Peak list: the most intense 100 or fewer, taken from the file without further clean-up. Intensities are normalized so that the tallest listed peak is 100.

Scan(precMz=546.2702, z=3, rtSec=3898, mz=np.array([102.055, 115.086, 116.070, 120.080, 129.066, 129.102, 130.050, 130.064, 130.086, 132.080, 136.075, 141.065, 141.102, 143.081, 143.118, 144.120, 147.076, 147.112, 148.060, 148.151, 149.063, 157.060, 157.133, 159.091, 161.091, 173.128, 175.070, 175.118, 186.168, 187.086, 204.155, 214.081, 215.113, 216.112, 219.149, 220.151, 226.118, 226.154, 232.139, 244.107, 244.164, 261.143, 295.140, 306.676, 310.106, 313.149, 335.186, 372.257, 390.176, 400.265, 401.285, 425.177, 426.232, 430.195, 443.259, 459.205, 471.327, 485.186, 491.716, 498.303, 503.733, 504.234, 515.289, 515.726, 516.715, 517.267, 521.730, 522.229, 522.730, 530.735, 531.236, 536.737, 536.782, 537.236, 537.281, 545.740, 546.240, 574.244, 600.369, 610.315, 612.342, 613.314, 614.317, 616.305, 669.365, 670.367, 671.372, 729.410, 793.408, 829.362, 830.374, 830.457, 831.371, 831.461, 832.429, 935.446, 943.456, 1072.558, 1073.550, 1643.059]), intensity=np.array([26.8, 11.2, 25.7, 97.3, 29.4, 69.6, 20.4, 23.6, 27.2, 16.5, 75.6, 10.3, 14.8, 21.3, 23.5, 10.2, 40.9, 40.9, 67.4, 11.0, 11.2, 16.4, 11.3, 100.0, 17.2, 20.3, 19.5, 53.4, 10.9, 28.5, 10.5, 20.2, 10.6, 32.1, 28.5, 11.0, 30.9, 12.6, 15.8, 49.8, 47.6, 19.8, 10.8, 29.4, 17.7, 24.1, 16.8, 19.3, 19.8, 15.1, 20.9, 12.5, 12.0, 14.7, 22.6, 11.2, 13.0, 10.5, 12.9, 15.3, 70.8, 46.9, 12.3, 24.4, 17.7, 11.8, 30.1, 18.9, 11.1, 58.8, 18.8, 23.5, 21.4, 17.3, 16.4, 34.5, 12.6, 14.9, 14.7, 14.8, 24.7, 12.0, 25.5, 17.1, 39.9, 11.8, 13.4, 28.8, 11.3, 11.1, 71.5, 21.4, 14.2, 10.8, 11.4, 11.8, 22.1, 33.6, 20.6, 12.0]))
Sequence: SSGWFGGGATEEVKPK (confident)
Mods: none
Chemical formula: C73H109N19O24
Precursor error: -0.3 ppm
Intensity explained: 29%
Residues whose order the peaks leave open: G3-W4, G6-A9
Assignments:
102.06	imm(E)
120.08	imm(F)
129.10	y1-H2O+
130.09	y1-NH3+
147.08	a2+
147.11	y1+
157.06	b2-H2O+
159.09	imm(W)
175.07	b2+
214.08	b3-H2O+
226.15	y2-H2O+
244.16	y2+
372.26	y3+
459.21	int. TEEV
471.33	y4+
536.78	y11++
537.28	y11++ 13C
600.37	y5+
610.32	y12++
729.41	y6+
830.46	y7+
831.46	y7+ 13C
1072.56	y11+

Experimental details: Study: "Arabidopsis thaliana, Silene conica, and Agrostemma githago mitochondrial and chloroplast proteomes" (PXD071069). The study asks how loss of mitochondrial tRNA and ribosomal protein genes has reshaped the mitochondrial translation machinery, by comparing proteomes of purified mitochondria, purified chloroplasts and total leaf tissue across flowering plants with different mitochondrial gene content. Two biological replicates were taken per species and sample type. This subset holds the Arabidopsis thaliana purified chloroplast replicates. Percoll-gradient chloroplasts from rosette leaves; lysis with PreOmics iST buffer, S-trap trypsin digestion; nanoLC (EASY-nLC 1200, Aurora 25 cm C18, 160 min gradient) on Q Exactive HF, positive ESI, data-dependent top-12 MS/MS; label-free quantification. Conditions of this sample: organism: Arabidopsis thaliana; strain: Col-0; material: purified chloroplasts from rosette leaves; time: about 9 weeks after sowing; medium: potting mix, short day (10 h light); extract: PreOmics iST lysis, S-trap tryptic digest. Digestion was done with trypsin. The peptide ions were fragmented by HCD; the mass spectrometer was Q Exactive HF.